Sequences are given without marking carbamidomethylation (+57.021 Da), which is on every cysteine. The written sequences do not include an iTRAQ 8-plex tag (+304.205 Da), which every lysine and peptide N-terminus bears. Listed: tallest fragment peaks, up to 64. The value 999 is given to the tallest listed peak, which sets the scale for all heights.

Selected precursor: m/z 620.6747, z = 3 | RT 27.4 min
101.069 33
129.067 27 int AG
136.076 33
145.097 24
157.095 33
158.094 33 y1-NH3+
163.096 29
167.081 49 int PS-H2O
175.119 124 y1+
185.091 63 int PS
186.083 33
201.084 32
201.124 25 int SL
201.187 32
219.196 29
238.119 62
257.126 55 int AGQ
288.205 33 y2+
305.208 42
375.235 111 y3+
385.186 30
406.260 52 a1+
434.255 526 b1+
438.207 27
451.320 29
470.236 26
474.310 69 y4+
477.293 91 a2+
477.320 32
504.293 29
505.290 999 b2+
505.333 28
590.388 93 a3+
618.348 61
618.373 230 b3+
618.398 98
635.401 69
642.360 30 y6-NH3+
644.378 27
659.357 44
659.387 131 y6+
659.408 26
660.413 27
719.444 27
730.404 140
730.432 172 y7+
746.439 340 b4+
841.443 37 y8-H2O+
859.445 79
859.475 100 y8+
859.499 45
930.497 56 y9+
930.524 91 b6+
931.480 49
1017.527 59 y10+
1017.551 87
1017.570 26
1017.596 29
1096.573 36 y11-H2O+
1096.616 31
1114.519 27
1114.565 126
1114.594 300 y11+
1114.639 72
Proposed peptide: EALQPSAEAGQVSLR (prob. 0.99)
Molecular formula: C72[13C]7H134N23[15N]O27 | Bonds covered: 13 of 14 | Protein's organism: Felis catus

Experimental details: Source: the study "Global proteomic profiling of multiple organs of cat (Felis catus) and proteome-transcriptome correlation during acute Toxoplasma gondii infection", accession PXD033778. The sample was prepared from Felis catus. The sample: time: 7 days post-infection. Protein digestion was performed with trypsin. Instrument: TripleTOF 5600.